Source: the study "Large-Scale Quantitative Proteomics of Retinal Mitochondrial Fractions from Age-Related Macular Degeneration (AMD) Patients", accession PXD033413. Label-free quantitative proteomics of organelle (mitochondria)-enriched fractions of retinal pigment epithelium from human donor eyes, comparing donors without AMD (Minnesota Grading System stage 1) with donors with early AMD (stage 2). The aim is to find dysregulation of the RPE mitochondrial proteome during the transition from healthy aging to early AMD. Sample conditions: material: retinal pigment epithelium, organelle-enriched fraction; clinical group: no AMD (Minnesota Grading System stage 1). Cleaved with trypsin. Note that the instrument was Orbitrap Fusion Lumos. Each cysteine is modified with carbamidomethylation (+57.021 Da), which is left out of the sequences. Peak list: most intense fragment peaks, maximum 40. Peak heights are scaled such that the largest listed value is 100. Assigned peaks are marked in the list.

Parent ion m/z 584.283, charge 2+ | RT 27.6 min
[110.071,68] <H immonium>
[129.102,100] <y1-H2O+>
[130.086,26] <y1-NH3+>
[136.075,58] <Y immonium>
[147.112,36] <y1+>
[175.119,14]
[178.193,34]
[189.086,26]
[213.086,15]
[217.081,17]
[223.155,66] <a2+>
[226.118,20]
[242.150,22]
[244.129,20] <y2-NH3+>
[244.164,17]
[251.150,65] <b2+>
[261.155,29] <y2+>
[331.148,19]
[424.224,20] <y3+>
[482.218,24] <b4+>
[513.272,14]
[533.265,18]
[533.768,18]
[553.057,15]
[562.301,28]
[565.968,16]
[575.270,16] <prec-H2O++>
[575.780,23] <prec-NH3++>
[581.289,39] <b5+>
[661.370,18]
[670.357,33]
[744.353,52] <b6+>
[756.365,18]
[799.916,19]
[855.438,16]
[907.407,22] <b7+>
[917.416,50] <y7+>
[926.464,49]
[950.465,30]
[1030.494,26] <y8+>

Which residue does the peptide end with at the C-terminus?
K, lysine.

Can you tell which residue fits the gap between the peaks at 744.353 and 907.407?
It works out to 163.054, which fits tyrosine (Y) (residue mass 163.063).

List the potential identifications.
HLCAVYYNK, 0.99